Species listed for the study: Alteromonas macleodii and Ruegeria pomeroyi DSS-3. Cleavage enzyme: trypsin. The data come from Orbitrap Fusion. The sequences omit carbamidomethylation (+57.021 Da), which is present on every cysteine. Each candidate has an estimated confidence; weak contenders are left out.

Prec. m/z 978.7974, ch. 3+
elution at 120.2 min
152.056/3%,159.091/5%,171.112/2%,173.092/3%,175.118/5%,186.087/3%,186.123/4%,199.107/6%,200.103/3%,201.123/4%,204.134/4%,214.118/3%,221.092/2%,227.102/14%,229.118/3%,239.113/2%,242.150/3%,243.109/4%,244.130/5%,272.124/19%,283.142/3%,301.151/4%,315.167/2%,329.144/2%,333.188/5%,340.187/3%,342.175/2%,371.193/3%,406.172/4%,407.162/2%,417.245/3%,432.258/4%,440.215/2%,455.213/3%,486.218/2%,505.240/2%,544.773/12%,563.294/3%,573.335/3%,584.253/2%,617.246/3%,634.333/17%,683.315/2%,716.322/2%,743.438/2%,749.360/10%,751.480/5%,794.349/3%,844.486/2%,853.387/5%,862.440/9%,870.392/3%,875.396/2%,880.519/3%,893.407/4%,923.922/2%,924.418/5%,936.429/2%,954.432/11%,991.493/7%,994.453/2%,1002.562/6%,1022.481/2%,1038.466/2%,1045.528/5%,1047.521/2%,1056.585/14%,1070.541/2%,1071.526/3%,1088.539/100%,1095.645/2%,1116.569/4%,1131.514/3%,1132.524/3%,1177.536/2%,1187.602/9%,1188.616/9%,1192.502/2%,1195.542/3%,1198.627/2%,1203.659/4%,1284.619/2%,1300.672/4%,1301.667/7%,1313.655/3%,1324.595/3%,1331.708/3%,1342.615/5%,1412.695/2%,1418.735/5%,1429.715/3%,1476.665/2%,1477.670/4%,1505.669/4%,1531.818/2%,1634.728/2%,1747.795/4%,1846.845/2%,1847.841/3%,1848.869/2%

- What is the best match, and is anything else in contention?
  * DGVVDMVHTPGSFYGANVPEIDAMVASR	very high

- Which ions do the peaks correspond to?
  175.118 is y_1; 333.188 is y_3; 432.258 is y_4; 563.294 is y_5; 634.333 is y_6; 749.360 is y_7; 862.440 is y_8; 991.493 is y_9; 1088.539 is y_10; 544.773 is y_10^2; 1187.602 is y_11; 1301.667 is y_12; 1429.715 is y_14; 272.124 is b_3; 371.193 is b_4; 486.218 is b_5; 716.322 is b_7; 853.387 is b_8; 954.432 is b_9; 1195.542 is b_12; 1342.615 is b_13; 1505.669 is b_14; 1747.795 is b_17; 1846.845 is b_18; 923.922 is b_18^2; 1070.541 is y_10-H2O; 1071.526 is y_10-NH3; 1284.619 is y_12-NH3; 1412.695 is y_14-NH3; 936.429 is b_9-H2O; 1177.536 is b_12-H2O; 1324.595 is b_13-H2O; 244.130 is a_3; 1477.670 is a_14; 171.112 is internal VA; 186.087 is internal AN; 186.123 is internal NV-CO; 199.107 is internal TP; 201.123 is internal ID-CO; 214.118 is internal NV; 221.092 is internal YG; 227.102 is internal PE; 229.118 is internal ID; 239.113 is internal HT; 243.109 is internal GAN; 340.187 is internal PEI; 342.175 is internal GANV; 406.172 is internal YGAN; 440.215 is internal NVPE; 455.213 is internal PEID; 924.418 is b_18^2 iso1; 1847.841 is b_18 iso1

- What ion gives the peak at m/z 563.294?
  The peak at m/z 563.294 comes from y_5, that is, the last 5 residues (MVASR), charge 1+.

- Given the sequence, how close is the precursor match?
  Theoretical m/z 978.7969; mass error +0.5 ppm.

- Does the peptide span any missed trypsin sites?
  None were missed.

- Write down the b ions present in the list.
  b3, b4, b5, b7, b8, b9, b12, b13, b14, b17 and b18.